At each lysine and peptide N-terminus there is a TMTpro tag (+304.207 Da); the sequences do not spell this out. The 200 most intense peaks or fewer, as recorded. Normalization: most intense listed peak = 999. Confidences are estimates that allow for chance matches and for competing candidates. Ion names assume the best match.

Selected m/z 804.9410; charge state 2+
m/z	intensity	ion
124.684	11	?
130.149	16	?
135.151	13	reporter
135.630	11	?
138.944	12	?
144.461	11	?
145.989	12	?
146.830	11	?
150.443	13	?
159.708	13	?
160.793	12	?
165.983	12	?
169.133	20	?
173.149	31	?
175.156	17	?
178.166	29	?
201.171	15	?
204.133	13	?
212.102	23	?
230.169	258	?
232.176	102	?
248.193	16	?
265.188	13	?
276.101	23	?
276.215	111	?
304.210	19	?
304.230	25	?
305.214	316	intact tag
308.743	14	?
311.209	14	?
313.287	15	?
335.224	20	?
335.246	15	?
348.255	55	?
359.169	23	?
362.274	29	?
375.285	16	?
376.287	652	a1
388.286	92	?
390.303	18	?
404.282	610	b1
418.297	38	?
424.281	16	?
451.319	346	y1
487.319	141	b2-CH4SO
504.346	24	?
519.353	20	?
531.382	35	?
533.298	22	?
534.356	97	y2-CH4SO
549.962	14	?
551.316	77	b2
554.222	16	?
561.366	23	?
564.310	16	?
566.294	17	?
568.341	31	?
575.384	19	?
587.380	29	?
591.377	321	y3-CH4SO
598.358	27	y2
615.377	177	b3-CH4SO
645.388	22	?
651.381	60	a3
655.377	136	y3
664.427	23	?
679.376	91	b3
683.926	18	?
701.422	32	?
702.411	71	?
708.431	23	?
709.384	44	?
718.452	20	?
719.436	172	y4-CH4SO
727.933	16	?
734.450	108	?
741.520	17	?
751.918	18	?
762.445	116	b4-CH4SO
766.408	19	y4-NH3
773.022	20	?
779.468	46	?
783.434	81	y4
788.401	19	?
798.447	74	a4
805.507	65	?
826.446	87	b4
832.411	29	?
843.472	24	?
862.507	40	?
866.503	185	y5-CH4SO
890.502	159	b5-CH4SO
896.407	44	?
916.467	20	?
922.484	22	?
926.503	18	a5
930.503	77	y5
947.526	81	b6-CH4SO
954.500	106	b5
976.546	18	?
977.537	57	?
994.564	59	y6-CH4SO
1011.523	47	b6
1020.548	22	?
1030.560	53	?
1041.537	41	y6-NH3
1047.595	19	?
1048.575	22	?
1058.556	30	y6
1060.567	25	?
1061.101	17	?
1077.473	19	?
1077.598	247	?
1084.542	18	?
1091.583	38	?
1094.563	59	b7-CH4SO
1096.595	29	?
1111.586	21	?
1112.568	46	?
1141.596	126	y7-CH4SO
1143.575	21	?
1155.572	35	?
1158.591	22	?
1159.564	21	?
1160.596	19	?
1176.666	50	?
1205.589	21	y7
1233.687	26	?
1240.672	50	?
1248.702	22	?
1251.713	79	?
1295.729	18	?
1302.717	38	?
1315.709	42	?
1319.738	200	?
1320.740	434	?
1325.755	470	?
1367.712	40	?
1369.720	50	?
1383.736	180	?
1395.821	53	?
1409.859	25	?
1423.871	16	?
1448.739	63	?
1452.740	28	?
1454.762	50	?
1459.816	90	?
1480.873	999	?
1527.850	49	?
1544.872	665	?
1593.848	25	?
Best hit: VM(ox)QFQGM(ox)K
Assignment confidence: confident, 99%
Other contenders: -
PTMs: oxidation on M2 and oxidation on M7 | Theoretical neutral mass: 1607.8661 Da | Matched intensity: 41% | Cleavages seen: 7 of 7 | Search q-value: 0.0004 | Organism: Mus musculus | Order not fixed by the main ion series: none

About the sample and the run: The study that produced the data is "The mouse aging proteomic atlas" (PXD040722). Source species: Mus musculus. Sample conditions: strain: C57BL/6J; genotype: wild type; mixed in run: ages 6, 15, 24 and 30 months. The peptides result from digestion with trypsin. The instrument in this experiment was Orbitrap Fusion Lumos.